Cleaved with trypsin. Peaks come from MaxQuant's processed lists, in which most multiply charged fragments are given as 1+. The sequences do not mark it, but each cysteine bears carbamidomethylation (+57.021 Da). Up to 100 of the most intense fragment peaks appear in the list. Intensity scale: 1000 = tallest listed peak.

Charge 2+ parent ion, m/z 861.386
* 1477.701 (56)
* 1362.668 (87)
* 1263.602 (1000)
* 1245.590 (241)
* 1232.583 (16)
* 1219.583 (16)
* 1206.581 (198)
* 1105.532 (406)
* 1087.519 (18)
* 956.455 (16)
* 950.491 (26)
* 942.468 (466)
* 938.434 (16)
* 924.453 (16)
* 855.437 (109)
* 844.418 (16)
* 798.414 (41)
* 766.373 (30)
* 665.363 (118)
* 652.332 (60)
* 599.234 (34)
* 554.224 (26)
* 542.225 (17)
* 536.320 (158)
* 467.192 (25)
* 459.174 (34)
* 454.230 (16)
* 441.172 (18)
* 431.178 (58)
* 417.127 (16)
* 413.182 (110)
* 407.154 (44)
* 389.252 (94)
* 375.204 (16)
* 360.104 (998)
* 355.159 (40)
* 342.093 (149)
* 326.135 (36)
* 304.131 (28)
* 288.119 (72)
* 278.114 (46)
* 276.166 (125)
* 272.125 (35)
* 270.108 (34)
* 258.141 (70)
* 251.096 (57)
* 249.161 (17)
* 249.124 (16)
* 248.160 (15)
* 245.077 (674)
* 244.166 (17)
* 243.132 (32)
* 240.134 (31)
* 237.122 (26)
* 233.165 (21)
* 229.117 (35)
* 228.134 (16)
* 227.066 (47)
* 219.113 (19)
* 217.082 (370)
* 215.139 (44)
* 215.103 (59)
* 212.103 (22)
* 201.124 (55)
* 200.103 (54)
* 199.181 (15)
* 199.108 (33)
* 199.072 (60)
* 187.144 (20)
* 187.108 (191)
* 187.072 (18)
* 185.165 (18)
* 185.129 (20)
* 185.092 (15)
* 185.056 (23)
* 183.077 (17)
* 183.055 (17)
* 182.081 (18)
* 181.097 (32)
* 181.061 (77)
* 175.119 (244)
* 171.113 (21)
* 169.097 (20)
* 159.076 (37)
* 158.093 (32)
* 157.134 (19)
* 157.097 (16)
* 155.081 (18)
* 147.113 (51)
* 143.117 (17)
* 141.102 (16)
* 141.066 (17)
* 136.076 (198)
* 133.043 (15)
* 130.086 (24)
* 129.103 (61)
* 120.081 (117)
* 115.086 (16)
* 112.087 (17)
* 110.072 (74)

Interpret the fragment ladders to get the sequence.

Charge 2+ and m/z 861.386 put the neutral mass of the precursor at 1720.757 Da.

y ladder, read from the C-terminal end, beginning with water plus a proton (19.018):
y1 175.119: +156.101 = R
y2 276.166: +101.047 = T
y3 389.252: +113.086 = L/I
y4 536.320: +147.068 = F
y5 665.363: +129.043 = E
y6 855.437: +190.074 = W(+3.99)
y7 942.468: +87.031 = S
y8 1105.532: +163.064 = Y
y9 1206.581: +101.049 = T
y10 1263.602: +57.021 = G
y11 1362.668: +99.066 = V
y12 1477.701: +115.033 = D
Interval from the last y ion to the full peptide (MH+): 244.06 = possibly D + E (order not shown)

b series, N-terminal residue first, counted from a proton (1.007):
b2 245.077: +244.070 = possibly D + E, or M(+15.99) + P (order not shown)
b3 360.104: +115.027 = D
b4 459.174: +99.070 = V

The steps fix <244.070>DVGTYSW[Trp->Kynurenin]EFLTR, where a mass stands for residues that they leave open. L stands for leucine or isoleucine, which have the same mass.

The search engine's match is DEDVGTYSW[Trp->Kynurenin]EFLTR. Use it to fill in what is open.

244.070: DE, 244.070 by calculation
Whole peptide: calculated 1720.758 Da, measured 1720.757.

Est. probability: 90%
Peaks accounted for: 112.087 = R-NH3 immonium | 120.081 = F immonium | 129.103 = int. VG-CO | 136.076 = Y immonium | 141.066 = int. GT-H2O | 157.097 = int. VG | 158.093 = y1-NH3 | 159.076 = int. GT | 175.119 = y1 | 187.108 = int. DV-CO | 187.144 = int. LT-CO | 215.103 = int. DV | 215.139 = int. LT | 217.082 = a2 | 227.066 = b2-H2O | 245.077 = b2 | 272.125 = int. DVG | 276.166 = y2 | 278.114 = int. SW[Trp->Kynurenin] | 342.093 = b3-H2O | 360.104 = b3 | 389.252 = y3 | 407.154 = int. SW[Trp->Kynurenin]E | 431.178 = a4 | 459.174 = b4 | 467.192 = int. W[Trp->Kynurenin]EF | 536.320 = y4 | 542.225 = int. TYSW[Trp->Kynurenin] | 554.224 = int. SW[Trp->Kynurenin]EF | 599.234 = b6-H2O | 665.363 = y5 | 855.437 = y6 | 924.453 = y7-H2O | 942.468 = y7 | 1087.519 = y8-H2O | 1105.532 = y8 | 1206.581 = y9 | 1245.590 = y10-H2O | 1263.602 = y10 | 1362.668 = y11 | 1477.701 = y12